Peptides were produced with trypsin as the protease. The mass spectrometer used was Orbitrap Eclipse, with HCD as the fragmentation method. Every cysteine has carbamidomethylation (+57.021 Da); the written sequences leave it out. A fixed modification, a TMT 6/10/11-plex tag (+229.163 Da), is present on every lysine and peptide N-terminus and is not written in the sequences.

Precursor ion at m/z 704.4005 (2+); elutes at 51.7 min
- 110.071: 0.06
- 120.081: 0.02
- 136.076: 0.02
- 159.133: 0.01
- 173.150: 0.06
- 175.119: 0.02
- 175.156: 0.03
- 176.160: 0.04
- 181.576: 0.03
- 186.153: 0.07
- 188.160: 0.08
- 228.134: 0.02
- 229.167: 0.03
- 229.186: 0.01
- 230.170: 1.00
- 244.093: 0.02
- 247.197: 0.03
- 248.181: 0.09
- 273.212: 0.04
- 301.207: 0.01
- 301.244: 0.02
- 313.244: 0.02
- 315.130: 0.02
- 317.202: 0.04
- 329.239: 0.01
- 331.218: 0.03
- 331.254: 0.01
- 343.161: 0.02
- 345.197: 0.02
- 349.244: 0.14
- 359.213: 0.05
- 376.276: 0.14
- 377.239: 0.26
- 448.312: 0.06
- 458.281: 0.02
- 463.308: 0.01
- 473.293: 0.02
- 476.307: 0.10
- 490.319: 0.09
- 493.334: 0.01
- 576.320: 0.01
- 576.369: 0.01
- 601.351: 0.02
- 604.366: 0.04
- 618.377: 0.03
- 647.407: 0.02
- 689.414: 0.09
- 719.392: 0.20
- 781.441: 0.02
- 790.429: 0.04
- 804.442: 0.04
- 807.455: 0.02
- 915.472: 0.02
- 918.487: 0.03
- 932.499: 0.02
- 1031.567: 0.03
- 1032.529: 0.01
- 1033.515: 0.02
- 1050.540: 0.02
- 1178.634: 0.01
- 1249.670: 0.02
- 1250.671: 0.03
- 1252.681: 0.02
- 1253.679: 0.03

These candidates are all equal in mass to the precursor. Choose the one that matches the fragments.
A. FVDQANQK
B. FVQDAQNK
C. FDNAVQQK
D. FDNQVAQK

The answer is FVQDAQNK, option B. For the b and y ions, the match counts are 10 for A, 14 for B, 4 for C and 4 for D.

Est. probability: 99%
Explained peaks: 120.081 [immonium F], 230.170 [tag ion], 315.130 [internal-QDA], 343.161 [internal-VQD], 349.244 [a1], 376.276 [y1], 377.239 [b1], 448.312 [a2], 473.293 [y2-NH3], 476.307 [b2], 490.319 [y2], 576.369 [a3], 601.351 [y3-NH3], 604.366 [b3], 618.377 [y3], 689.414 [y4], 719.392 [b4], 790.429 [b5], 804.442 [y5], 915.472 [y6-NH3], 918.487 [b6], 932.499 [y6], 1031.567 [y7], 1032.529 [b7]